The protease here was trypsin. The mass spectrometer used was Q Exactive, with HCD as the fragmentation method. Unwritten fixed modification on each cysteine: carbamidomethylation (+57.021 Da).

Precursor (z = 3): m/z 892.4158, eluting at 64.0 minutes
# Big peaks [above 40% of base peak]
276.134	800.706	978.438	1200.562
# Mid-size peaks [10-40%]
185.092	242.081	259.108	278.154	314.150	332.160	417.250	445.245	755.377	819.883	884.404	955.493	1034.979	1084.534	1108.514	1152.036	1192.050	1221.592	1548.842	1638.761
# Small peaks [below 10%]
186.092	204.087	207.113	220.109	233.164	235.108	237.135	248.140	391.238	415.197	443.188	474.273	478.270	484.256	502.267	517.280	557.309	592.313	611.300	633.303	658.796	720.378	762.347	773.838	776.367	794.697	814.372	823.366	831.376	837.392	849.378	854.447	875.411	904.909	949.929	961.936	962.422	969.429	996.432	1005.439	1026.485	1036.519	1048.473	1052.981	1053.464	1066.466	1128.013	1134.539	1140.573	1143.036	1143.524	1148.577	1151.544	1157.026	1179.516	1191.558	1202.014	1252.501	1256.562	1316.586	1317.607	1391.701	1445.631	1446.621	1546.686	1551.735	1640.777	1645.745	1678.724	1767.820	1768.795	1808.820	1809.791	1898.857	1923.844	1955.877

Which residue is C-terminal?
Lysine, i.e. K.

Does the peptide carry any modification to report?
None to report.

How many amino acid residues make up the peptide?
23 amino acid residues.

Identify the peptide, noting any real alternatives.
- FQPSFLGMESCGIHETVYNSIMK: 99%

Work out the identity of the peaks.
1200.562  y21^2
276.134  b2
978.438  y17^2
800.706  y21^3
259.108  b2-NH3
1034.979  y18^2
332.160  int(PSF)
314.150  int(PSF-H2O)
1221.592  y10
1108.514  y19^2
1152.036  y20^2
278.154  y2
755.377  y6
1192.050  y21-NH3^2
955.493  y8
1084.534  y9
445.245  int(PSFL)
185.092  int(PS)
819.883  y14^2
884.404  y15^2
1638.761  y14
949.929  y16^2
592.313  y5
1191.558  y21-H2O^2
1391.701  y12
1955.877  y17
478.270  y4
1767.820  y15
248.140  a2
611.300  y10^2
1551.735  y13
391.238  y3
854.447  y7
502.267  int(PSFLG)
776.367  y13^2
1143.524  y20-NH3^2
633.303  int(PSFLGM)
1256.562  b22-NH3^2
443.188  b4-NH3
969.429  y17-H2O^2
207.113  int(SF-CO)
1143.036  y20-H2O^2
1898.857  y16
720.378  b6
875.411  y15-H2O^2
235.108  int(SF)